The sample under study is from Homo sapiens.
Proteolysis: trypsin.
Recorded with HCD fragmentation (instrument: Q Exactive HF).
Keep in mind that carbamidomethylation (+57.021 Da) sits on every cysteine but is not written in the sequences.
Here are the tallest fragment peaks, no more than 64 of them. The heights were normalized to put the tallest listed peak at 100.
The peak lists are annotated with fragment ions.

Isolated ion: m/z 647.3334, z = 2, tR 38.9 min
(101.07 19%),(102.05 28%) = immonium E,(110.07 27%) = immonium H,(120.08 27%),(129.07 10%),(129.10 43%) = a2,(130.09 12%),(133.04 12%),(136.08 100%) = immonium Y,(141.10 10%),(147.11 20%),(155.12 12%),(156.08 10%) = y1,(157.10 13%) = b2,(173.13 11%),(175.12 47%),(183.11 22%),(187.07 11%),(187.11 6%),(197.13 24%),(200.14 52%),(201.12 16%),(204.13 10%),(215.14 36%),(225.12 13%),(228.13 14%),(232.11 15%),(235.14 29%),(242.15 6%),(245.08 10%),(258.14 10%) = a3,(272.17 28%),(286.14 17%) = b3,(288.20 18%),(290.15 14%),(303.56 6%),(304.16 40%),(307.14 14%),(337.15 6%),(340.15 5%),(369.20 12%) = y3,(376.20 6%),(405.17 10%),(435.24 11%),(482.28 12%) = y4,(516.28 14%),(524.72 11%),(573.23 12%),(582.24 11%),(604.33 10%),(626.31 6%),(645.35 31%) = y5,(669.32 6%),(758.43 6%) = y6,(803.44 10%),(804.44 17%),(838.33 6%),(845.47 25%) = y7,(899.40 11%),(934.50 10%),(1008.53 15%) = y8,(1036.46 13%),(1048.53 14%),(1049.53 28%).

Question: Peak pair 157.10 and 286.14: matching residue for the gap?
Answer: A difference of 129.04 is observed; it matches glutamate (E), residue mass 129.04.

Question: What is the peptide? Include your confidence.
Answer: VGEYSLYIGRH
Match confidence: 99%

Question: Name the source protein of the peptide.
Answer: Serum amyloid P-component (APCS, P02743), residues 87 to 97.

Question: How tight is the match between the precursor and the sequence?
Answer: Expected m/z 647.3329; deviation +0.7 ppm.

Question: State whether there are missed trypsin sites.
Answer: The peptide has 1, after R10.